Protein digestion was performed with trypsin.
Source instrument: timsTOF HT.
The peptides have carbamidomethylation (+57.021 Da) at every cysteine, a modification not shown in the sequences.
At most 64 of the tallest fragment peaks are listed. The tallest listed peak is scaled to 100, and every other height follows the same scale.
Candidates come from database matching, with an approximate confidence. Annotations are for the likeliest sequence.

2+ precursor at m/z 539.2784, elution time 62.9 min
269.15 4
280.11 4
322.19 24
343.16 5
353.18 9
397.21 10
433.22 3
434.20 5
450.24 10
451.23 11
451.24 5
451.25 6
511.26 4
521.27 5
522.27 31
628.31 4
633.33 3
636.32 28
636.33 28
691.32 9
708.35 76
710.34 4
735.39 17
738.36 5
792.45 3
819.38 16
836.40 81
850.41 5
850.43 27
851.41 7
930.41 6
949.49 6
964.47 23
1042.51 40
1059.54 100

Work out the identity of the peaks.
- y2, 322.19
- y3, 450.24
- y4, 636.33
- y5, 735.39
- y6, 850.43
- y7, 964.47
- b3, 343.16
- b5, 628.31
- y3-17, 433.22
- b6-18, 738.36

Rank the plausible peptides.
* INDVWQFR (confident)
Probably mixed in: QLQWAEFR/2 at m/z 539.28, with y3 451.23, y4 522.27, y5 708.35, y6 836.40, y7 949.49